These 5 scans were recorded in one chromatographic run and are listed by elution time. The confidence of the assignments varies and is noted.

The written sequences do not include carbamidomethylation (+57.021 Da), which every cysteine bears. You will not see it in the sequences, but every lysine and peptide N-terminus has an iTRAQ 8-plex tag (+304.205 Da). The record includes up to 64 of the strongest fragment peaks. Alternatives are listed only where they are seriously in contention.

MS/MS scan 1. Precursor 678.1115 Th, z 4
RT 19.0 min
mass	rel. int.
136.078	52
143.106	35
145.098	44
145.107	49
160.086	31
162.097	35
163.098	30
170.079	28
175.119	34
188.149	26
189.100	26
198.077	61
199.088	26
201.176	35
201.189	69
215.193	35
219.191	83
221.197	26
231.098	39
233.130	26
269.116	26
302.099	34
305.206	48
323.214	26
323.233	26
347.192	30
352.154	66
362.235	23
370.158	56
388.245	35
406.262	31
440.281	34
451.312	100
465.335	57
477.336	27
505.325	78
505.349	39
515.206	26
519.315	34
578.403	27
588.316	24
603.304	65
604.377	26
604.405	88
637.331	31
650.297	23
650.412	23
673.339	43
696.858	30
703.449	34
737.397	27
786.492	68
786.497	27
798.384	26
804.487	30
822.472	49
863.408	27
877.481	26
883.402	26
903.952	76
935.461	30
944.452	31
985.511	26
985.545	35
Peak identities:
451.31: y1 +K
696.86: y8(2+)
903.95: y12(2+)
406.26: b1 +T
505.33: b2 +V
604.41: b3 +V
703.45: b4 +V
804.49: b5 +T
944.45: y13-18(2+)
786.50: b5-18
477.34: a2
302.10: int. N[Deamidated]GE
136.08: imm(Y)
305.21: tag ion
Proposed peptide: TVVVTVN[Deamidated]GEIYNHEELRK
Est. probability: 75%
Not ruled out: -

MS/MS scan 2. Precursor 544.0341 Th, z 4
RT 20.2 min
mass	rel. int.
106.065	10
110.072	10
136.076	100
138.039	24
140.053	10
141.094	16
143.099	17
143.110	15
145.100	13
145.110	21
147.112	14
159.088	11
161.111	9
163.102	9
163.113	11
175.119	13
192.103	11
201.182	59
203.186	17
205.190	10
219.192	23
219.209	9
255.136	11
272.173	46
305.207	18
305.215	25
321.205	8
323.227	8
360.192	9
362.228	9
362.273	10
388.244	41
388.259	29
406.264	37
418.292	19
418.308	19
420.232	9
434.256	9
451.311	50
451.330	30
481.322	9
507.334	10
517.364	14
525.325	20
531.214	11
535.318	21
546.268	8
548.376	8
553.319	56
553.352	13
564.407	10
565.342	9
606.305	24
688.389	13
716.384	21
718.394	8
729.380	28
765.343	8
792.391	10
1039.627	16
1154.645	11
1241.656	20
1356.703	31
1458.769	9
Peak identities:
451.31: y1 +K
564.41: y2 +I
1039.63: y6
1154.65: y7 +N[Deamidated]
1241.66: y8 +S
1356.70: y9 +D
729.38: y10(2+) +T
406.26: b1 +T
553.32: b2 +F
716.38: b3 +Y
535.32: b2-18
525.33: a2
688.39: a3
136.08: imm(Y)
305.22: tag ion
Proposed peptide: TFYTDSN[Deamidated]GRDFIK
Est. probability: 85%
Not ruled out: TFYTDSNGRDFIK as its M+1 isotope, 10%
Order not shown by the fragments: G8-F11

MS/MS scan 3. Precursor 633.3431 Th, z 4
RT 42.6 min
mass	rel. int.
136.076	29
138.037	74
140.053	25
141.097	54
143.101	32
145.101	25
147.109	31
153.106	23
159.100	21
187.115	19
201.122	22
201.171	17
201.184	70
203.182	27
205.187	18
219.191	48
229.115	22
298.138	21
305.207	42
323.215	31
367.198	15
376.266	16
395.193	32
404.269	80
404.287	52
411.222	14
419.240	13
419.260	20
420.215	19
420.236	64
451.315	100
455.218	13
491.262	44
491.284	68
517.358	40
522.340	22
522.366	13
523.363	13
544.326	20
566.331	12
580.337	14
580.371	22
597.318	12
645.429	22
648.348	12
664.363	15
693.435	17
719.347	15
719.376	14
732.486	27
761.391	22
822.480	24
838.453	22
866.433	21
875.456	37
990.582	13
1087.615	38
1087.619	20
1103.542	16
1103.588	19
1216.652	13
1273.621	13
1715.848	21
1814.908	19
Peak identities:
451.32: y1 +K
580.37: y2 +E
693.44: y3 +L
822.48: y4 +E
990.58: y6 +PA
1087.62: y7 +P
544.33: y7(2+)
404.29: b1 +V
517.36: b2 +L
645.43: b3 +Q
875.46: b5 +N[Deamidated]D
1103.59: b7 +ID
1216.65: b8 +L
298.14: int. PAE
395.19: int. PPAE
411.22: int. PAEL
305.21: tag ion
Proposed peptide: VLQN[Deamidated]DIDLLNPPAELEK
Est. probability: 95%
Not ruled out: -
Order not shown by the fragments: N4-D5, I6-D7, L9-N10, P12-A13

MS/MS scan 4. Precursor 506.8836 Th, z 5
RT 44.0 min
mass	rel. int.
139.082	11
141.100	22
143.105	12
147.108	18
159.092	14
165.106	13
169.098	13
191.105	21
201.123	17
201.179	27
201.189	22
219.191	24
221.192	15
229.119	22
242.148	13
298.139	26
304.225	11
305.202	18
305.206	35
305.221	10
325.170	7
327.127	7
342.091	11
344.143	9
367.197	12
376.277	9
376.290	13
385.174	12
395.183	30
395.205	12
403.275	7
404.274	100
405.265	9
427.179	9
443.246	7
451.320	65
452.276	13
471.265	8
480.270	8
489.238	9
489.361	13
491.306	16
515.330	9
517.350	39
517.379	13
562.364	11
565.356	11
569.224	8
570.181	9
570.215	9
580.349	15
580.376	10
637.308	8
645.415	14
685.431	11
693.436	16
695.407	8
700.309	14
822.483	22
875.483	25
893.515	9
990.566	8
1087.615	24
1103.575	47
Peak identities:
451.32: y1 +K
580.35: y2 +E
693.44: y3 +L
822.48: y4 +E
893.52: y5 +A
990.57: y6 +P
1087.62: y7 +P
404.27: b1 +V
517.35: b2 +L
645.42: b3 +Q
875.48: b5 +N[Deamidated]D
1103.58: b7 +ID
376.29: a1
489.36: a2
298.14: int. PAE
344.14: int. N[Deamidated]DI
395.18: int. PPAE
637.31: int. PPAELE
305.21: tag ion
Proposed peptide: VLQN[Deamidated]DIDLLNPPAELEK
Est. probability: 90%
Not ruled out: -
Order not shown by the fragments: N4-D5, I6-D7, L8-N10

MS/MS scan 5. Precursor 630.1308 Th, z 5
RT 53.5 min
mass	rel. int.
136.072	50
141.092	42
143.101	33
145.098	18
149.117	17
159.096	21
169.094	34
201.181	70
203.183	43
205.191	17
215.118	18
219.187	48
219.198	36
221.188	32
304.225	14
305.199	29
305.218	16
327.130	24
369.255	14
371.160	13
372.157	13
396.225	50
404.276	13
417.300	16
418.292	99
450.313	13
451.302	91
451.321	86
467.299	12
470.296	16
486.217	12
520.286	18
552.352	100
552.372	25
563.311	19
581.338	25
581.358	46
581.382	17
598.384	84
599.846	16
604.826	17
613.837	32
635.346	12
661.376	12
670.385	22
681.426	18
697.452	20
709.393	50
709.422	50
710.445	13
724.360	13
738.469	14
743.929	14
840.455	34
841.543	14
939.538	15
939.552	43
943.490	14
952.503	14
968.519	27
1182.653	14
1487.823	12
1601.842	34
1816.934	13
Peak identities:
451.32: y1 +K
552.37: y2 +T
738.47: y4 +SV
418.29: b1 +L
581.36: b2 +Y
709.42: b3 +Q
840.46: b4 +M
968.52: b5 +Q
681.43: a3
372.16: int. QAN[Deamidated]G
396.23: int. PAIN
305.22: tag ion
Proposed peptide: LYQMQAN[Deamidated]GTLLFPAINVNDSVTK
Est. probability: 50%
Not ruled out: LYQMQANGTLLFPAINVNDSVTK as its M+1 isotope, 10%; LYQMQANGTLLFPAIN[Deamidated]VNDSVTK, 10%; LYQMQANGTLLFPAINVN[Deamidated]DSVTK, 5%

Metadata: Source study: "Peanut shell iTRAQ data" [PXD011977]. The sample derives from Arachis hypogaea. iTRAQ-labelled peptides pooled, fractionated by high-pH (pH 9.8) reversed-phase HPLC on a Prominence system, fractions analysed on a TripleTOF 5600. Conditions of this sample: run type: fraction series; material: shell; extract: high-pH reversed-phase peptide fraction; itraq channels: mixed treatment conditions. Peptides were produced with trypsin as the protease. The mass spectrometer used for acquisition was TripleTOF 5600.